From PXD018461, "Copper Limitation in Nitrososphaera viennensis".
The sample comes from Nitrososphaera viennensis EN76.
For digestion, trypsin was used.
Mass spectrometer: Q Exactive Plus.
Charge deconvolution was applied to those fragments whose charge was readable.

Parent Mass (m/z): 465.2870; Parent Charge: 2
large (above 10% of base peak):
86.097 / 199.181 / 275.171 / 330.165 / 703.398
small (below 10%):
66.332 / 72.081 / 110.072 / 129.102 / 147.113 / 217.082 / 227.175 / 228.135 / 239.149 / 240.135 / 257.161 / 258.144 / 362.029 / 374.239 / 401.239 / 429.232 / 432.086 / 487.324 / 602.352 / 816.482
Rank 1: LITDLVQK
Match confidence: confident, 99%
Molecular formula: C42H76N10O13
Theoretical neutral mass: 928.5593 Da
Error: +0.1 ppm
Matched intensity: 94%
Cleavages seen: 7 of 7
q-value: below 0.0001
Observed mass: 928.559 Da
Peak assignments:
147.113 y1
275.171 y2
374.239 y3
487.324 y4
602.352 y5
703.398 y6
816.482 y7
227.175 b2
129.102 y1-H2O
257.161 y2-H2O
258.144 y2-NH3
199.181 a2
217.082 internal TD
228.135 internal VQ
330.165 internal ITD
429.232 internal TDLV
72.081 immonium V
86.097 immonium L/I